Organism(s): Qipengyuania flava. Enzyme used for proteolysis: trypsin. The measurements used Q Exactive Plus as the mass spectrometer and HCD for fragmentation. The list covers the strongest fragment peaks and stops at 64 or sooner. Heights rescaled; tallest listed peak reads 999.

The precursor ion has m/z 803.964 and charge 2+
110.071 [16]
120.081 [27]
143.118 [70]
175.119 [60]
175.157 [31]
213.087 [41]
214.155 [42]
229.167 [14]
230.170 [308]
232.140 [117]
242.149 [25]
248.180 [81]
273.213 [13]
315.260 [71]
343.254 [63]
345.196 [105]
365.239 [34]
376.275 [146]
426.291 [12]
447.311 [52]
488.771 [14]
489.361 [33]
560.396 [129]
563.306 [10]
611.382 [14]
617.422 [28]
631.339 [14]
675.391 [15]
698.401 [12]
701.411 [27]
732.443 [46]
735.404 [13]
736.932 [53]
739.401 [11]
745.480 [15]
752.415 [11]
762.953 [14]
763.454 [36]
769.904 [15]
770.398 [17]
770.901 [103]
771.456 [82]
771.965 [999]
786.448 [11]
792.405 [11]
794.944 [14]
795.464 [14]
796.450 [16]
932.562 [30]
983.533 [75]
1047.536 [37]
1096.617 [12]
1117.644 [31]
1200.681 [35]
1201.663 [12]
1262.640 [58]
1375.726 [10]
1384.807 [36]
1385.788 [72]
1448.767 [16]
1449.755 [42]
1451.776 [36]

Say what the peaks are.
376.275 [y1], 447.311 [y2], 560.396 [y3], 732.443 [y5], 932.562 [y7], 1117.644 [y9], 343.254 [b1], 1047.536 [b8], 1200.681 [y10-CH4SO], 426.291 [b2-CH4SO], 698.401 [b5-CH4SO], 983.533 [b8-CH4SO], 1096.617 [b9-CH4SO], 315.260 [a1], 771.965 [precursor-CH4SO++], 230.170 [cleaved tag]

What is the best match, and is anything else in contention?
(tmt)-LM(ox)GQSLGDIAK(tmt) (prob. 99%)

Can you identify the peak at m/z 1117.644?
You are looking at y9 at m/z 1117.644, which corresponds to the last 9 residues (GQSLGDIAK), charge 1+.

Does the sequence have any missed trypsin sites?
None present.

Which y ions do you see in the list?
y1, y2, y3, y5, y7 and y9.